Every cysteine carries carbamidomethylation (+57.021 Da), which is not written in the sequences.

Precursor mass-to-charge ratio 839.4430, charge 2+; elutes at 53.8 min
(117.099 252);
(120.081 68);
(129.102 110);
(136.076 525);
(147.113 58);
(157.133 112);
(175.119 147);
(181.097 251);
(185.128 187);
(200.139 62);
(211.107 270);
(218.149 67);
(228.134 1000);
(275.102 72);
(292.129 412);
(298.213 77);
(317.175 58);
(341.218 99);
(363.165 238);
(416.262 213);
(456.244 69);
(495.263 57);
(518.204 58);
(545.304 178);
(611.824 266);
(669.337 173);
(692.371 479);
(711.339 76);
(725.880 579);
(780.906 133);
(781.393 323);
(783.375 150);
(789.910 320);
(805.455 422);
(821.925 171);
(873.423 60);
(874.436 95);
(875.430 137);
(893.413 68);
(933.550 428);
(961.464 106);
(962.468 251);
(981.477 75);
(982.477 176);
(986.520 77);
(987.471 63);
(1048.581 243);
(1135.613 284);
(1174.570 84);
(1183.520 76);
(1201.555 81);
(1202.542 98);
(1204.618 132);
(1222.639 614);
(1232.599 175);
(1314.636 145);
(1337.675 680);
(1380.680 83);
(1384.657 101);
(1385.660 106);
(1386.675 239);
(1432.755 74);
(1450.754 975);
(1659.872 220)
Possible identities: {"VQLDSSDKLFEQLR": 0.99}
Theoretical neutral mass: 1676.8733 Da; Precursor mass error: -1.1 ppm; Share of listed intensity explained: 60%; Bond coverage: 12 of 13; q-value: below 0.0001; Protein match: Uncharacterized protein (SMACR_04617, A0A8S9A4F5); Neutral mass: 1676.871 Da; Residues whose order the peaks leave open: Q12-L13
Fragment assignments: 175.12 y1, 416.26 y3, 545.30 y4, 692.37 y5, 805.46 y6, 933.55 y7, 1048.58 y8, 1135.61 y9, 1222.64 y10, 611.82 y10^2+, 1337.68 y11, 669.34 y11^2+, 1450.75 y12, 725.88 y12^2+, 789.91 y13^2+, 228.13 b2, 341.22 b3, 456.24 b4, 873.42 b8, 986.52 b9, 780.91 y13-H2O^2+, 781.39 y13-NH3^2+, 211.11 b2-NH3, 200.14 a2, 120.08 imm F

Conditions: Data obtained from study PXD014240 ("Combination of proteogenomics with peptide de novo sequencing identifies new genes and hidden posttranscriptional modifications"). The biological source of the sample is Sordaria macrospora. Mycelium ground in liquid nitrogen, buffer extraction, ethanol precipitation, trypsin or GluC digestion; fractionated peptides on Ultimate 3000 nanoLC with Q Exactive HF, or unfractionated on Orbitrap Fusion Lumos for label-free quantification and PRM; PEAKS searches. Sample details: strain: R19027 (wild type); genotype: wild type; genome: PRJNA391581; material: mycelium; time: 7 days; medium: BMM liquid medium; method: trypsin digestion, pH 8. Digestion protease: trypsin.